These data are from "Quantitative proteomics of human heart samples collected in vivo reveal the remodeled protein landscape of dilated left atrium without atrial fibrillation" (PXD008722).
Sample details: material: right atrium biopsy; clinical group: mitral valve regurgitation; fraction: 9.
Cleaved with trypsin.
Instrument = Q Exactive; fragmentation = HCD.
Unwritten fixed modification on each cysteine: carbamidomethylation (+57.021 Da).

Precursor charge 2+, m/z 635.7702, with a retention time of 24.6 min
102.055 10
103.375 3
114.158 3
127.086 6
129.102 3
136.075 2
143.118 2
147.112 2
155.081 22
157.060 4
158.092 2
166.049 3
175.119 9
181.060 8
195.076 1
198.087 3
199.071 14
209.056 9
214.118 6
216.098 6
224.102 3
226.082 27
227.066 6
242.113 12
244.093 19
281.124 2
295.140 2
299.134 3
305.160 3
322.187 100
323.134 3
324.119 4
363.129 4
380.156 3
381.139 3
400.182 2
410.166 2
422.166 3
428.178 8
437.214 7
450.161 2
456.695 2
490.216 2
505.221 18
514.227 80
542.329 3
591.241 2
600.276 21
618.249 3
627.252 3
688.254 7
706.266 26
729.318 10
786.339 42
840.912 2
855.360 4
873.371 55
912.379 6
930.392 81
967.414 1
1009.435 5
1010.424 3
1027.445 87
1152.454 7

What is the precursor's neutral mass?
Neutral mass = 2 × (m/z − 1.00728) = 1269.526 Da.

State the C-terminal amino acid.
Arginine, i.e. R.

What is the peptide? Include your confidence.
ENPGSGEYDFR - 99%

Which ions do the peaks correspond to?
175.119: y1
322.187: y2
437.214: y3
600.276: y4
729.318: y5
786.339: y6
873.371: y7
930.392: y8
1027.445: y9
514.227: y9++
244.093: b2
158.092: y1-NH3
305.160: y2-NH3
855.360: y7-H2O
912.379: y8-H2O
456.695: y8-H2O++
1009.435: y9-H2O
1010.424: y9-NH3
505.221: y9-H2O++
226.082: b2-H2O
227.066: b2-NH3
323.134: b3-H2O
324.119: b3-NH3
380.156: b4-H2O
381.139: b4-NH3
102.055: a1
216.098: a2
627.252: precursor-NH3++
127.086: PG-CO internal
155.081: PG internal
224.102: PGS-H2O internal
242.113: PGS internal
299.134: PGSG internal
428.178: PGSGE internal
591.241: PGSGEY internal
136.075: Y immonium

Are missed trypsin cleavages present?
None were missed.

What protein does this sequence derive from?
Mitochondrial import inner membrane translocase subunit Tim21 (TIMM21, Q9BVV7), residues 214 to 224.